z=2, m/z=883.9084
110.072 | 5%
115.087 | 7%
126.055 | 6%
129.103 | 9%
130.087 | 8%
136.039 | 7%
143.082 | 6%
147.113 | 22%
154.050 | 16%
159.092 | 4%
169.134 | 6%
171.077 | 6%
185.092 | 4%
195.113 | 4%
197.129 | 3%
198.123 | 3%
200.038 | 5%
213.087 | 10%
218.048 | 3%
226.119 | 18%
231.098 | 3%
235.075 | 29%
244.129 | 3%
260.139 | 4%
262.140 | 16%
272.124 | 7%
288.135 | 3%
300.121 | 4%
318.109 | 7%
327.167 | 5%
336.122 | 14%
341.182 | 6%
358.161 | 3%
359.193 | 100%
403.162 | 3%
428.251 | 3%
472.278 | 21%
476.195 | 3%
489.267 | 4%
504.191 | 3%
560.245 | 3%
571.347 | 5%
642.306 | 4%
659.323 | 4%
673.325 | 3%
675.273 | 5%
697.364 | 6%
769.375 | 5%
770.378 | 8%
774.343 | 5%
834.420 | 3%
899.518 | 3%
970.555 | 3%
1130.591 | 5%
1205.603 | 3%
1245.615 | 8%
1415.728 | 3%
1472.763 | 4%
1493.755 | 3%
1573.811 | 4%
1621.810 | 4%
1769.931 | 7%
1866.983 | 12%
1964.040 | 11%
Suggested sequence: SM(+15.99)TWDC(+57.02)ATQVVIPDK
Reliability: almost certain, 99%
Molecular formula: C75H119N19O26S2
Calculated mass: 1765.8015 Da
Mass error: +0.4 ppm
Explained intensity: 60%
Bond coverage: 11 of 14
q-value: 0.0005
Neutral mass: 1765.802 Da
Specificity: one end was not made by the enzyme
Ion assignments:
- y1-H2O, 129.103
- y1-NH3, 130.087
- y1, 147.113
- imm W, 159.092
- b2-CH4SO, 171.077
- int. PD-CO, 185.092
- int. PD, 213.087
- b2, 235.075
- y2-H2O, 244.129
- int. TW-CO, 260.139
- y2, 262.140
- b3-CH4SO, 272.124
- int. TW, 288.135
- b3-H2O, 318.109
- b3, 336.122
- y3-H2O, 341.182
- y3, 359.193
- int. TWD, 403.162
- int. TQVV, 428.251
- y4, 472.278
- b4-H2O, 504.191
- y5, 571.347
- y8, 899.518
- y9, 970.555
- y10, 1130.591
- y11, 1245.615

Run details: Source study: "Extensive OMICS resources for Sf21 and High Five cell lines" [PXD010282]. Species in the dataset: Spodoptera frugiperda and Trichoplusia ni. Recorded for this sample: strain: Sf21; material: cells; extract: tryptic peptides, high pH reversed-phase prefractionated; method: MaxQuant Andromeda peak list, HCD FTMS. Enzyme: trypsin. Charge deconvolution was applied to those fragments whose charge was readable.